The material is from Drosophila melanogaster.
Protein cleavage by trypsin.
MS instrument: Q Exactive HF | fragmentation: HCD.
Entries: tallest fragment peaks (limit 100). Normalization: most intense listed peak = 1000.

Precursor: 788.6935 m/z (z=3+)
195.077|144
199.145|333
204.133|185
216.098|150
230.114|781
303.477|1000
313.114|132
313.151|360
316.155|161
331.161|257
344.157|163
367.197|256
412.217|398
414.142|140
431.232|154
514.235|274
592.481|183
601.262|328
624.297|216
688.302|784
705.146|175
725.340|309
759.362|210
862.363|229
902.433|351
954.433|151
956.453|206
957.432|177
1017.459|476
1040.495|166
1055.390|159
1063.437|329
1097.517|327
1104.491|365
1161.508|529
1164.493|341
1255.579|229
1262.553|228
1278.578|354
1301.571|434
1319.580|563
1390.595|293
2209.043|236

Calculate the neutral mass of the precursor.
Result 2363.059 Da; calc: (m/z − 1.00728) × 3.

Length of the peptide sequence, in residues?
It contains 23 residues.

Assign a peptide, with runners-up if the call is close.
1. TQTVSNQSQAGTGSDLTSSM[Oxidation]YGK (99%)

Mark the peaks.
{"688.302": "y6+", "230.114": "b2+", "1319.580": "y13+", "1161.508": "y11+", "1017.459": "y9+", "1301.571": "y13-H2O+", "412.217": "b4-H2O+", "1104.491": "y10+", "313.151": "b3-H2O+", "902.433": "y8+", "601.262": "y5+", "1097.517": "y11-CH4SO+", "1390.595": "y14+", "514.235": "y4+", "331.161": "b3+", "367.197": "y3+", "1255.579": "y13-CH4SO+", "1262.553": "y12+", "624.297": "y6-CH4SO+", "759.362": "b7+", "956.453": "b9-H2O+", "204.133": "y2+", "957.432": "b9-NH3+", "1040.495": "y10-CH4SO+", "344.157": "internal QSQ", "216.098": "internal QS"}

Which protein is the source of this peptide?
Protein lingerer (lig, Q86S05), residues 1217 to 1239.

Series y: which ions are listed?
y2, y3, y4, y5, y6, y8, y9, y10, y11, y12, y13 and y14.

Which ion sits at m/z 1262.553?
Ion: y12+. m/z: 1262.553. Corresponds to the last 12 residues (TGSDLTSSMYGK), charge 1+.

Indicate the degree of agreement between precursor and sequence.
Error in ppm: +1.7 (calculated m/z 788.6922).